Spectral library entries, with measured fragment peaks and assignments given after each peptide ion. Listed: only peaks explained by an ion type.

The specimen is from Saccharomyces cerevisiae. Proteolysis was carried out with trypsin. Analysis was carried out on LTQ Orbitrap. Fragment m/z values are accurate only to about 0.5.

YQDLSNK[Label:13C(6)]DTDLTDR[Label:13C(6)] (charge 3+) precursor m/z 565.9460
mz[275.23]=3 "b_2-NH3"
mz[292.13]=11 "b_2"
mz[407.25]=4 "b_3"
mz[510.54]=8 "y_4"
mz[593.85]=7 "b_10²⁺"
mz[625.55]=7 "y_5"
mz[645.42]=9 "y_11²⁺"
mz[694.02]=24 "y_12-H2O²⁺"
mz[702.87]=100 "y_12²⁺"
mz[726.54]=3 "y_6"
mz[766.91]=6 "y_13²⁺"
mz[841.59]=3 "y_7"
Confidence: firm, 99%